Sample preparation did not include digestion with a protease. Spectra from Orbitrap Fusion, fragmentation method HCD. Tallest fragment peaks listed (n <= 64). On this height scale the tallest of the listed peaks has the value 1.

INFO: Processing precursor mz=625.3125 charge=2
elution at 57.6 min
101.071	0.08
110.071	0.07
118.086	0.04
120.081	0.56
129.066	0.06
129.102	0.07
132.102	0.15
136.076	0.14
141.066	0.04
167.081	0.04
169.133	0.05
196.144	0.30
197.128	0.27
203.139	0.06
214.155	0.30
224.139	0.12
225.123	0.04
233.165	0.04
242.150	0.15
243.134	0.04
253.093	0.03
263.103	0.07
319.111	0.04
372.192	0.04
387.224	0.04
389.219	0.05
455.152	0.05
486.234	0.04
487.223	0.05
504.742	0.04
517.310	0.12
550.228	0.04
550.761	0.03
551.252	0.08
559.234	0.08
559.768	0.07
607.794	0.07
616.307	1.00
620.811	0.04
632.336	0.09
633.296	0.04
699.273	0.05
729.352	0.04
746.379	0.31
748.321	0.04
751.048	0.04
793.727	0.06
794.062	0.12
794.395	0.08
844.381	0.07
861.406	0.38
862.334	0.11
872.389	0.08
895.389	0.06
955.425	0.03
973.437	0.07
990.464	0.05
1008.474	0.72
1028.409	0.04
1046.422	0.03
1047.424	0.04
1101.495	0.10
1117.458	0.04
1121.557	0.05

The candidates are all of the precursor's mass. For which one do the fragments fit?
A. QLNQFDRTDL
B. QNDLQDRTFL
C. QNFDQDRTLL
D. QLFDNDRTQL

Choice D, QLFDNDRTQL. Count of matched b and y ions: 6 for A, 4 for B, 3 for C and 12 for D.

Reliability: confident, 99%
Peak identities: {"132.102": "y1 +L", "517.310": "y4 +RTQ", "632.336": "y5 +D", "746.379": "y6 +N", "861.406": "y7 +D", "1008.474": "y8 +F", "504.742": "y8++", "1121.557": "y9 +L", "242.150": "b2 +QL", "389.219": "b3 +F", "990.464": "b8", "559.768": "b9++ +Q", "243.134": "y2-NH3", "729.352": "y6-NH3", "844.381": "y7-NH3", "224.139": "b2-H2O", "225.123": "b2-NH3", "372.192": "b3-NH3", "486.234": "b4-H2O", "487.223": "b4-NH3", "872.389": "b7-NH3", "973.437": "b8-NH3", "1101.495": "b9-NH3", "550.761": "b9-H2O++", "551.252": "b9-NH3++", "101.071": "a1", "214.155": "a2", "616.307": "precursor-H2O++", "263.103": "int. FD", "120.081": "imm F"}